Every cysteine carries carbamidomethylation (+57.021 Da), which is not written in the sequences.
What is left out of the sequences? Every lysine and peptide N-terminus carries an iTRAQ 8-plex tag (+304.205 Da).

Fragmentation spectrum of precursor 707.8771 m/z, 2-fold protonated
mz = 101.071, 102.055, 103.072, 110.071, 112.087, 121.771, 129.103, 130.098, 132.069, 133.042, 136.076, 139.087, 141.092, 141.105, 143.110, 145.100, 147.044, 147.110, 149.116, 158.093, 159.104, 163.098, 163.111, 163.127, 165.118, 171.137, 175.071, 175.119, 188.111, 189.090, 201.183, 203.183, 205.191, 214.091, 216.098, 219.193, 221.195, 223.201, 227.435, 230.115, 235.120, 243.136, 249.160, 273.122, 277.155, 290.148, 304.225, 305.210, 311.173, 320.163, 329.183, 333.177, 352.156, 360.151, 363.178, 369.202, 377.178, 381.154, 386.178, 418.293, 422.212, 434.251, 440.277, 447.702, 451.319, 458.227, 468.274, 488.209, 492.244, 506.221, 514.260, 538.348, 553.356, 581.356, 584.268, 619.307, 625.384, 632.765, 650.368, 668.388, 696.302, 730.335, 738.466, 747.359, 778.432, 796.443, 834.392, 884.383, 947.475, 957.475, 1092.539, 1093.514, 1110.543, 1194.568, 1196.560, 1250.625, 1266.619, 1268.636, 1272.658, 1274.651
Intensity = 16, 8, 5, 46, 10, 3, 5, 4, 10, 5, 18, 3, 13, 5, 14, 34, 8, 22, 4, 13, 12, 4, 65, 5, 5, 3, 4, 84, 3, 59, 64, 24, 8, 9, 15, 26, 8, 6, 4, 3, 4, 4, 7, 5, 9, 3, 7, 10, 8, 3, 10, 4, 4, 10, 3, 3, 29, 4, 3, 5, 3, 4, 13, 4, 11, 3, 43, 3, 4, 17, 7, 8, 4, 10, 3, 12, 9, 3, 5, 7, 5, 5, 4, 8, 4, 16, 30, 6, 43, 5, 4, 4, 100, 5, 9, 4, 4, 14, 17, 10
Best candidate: YLSQIESDR (confidence 99%)
Mods: only the fixed ones
Chemical formula: C54[13C]7H99N16[15N]O21
Theoretical neutral mass: 1413.7407 Da
Matched intensity: 34%
Bonds covered: 8 of 8
Precursor neutral mass: 1413.740 Da
Residues the ladder does not order: none
Peaks accounted for: imm Q at 101.07, imm E at 102.06, imm R-NH3 at 112.09, imm Y at 136.08, y1-NH3 at 158.09, y1 at 175.12, y2-NH3 at 273.12, y2 at 290.15, tag ion at 305.21, internal LSQ at 329.18, y3-NH3 at 360.15, y3 at 377.18, a1 at 440.28, b1 at 468.27, y4-H2O at 488.21, y4 at 506.22, a2 at 553.36, b2 at 581.36, y5 at 619.31, b3 at 668.39, y6-NH3 at 730.34, y6 at 747.36, b4-H2O at 778.43, b4 at 796.44, y7 at 834.39, y8 at 947.48

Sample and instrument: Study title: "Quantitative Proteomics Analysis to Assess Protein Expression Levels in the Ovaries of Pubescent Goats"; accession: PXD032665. The biological material was derived from Capra hircus. Recorded for this sample: strain: Anhui white goat; material: ovary; itraq mix: prepubertal and pubertal ovaries. The digest was prepared with trypsin. Measured on Q Exactive HF.